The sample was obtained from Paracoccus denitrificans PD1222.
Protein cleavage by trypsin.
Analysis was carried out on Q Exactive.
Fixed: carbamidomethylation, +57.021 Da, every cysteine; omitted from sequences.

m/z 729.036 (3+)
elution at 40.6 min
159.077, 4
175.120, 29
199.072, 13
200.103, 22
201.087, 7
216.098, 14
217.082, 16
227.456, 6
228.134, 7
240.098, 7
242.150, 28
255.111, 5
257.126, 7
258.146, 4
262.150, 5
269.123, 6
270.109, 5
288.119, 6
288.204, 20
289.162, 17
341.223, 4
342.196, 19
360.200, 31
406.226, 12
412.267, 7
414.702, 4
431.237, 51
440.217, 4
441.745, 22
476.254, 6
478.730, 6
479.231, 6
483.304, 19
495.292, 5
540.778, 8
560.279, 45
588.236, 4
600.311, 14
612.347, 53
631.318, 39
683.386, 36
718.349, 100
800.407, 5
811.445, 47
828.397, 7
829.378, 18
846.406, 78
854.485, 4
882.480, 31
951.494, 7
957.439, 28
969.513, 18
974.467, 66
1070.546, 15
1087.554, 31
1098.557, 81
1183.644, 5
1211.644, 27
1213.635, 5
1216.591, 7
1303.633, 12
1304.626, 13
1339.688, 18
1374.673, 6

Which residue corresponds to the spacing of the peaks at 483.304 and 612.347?
Gap of 129.043 observed, consistent with residue mass 129.043 for glutamate (E).

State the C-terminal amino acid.
Arginine, R.

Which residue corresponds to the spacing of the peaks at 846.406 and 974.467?
The step is 128.061; glutamine (Q) has residue mass 128.059 and matches it.

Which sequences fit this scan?
RIAAAEAQASELQQSAEAANR [0.99]

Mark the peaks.
175.120	y1
289.162	y2
360.200	y3
431.237	y4
560.279	y5
631.318	y6
718.349	y7
846.406	y8
974.467	y9
1087.554	y10
1216.591	y11
1303.633	y12
1374.673	y13
412.267	b4
483.304	b5
612.347	b6
683.386	b7
342.196	b7^2+
811.445	b8
406.226	b8^2+
882.480	b9
441.745	b9^2+
969.513	b10
1098.557	b11
1211.644	b12
1339.688	b13
828.397	y8-18
829.378	y8-17
414.702	y8-18^2+
957.439	y9-17
478.730	y9-18^2+
476.254	b10-18^2+
540.778	b11-18^2+
854.485	a9
1183.644	a12
159.077	int(AS)
199.072	int(SE-18)
200.103	int(AQ)
201.087	int(AE)
216.098	int(QS)
217.082	int(SE)
242.150	int(LQ)
257.126	int(QQ)
270.109	int(ASE-18)
288.119	int(ASE)
479.231	y9-18^2+ iso1
1304.626	y12 iso1

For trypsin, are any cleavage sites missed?
The sequence shows 1: after R1.

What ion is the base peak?
m/z 718.349 = y7; the last 7 residues (SAEAANR), charge 1+.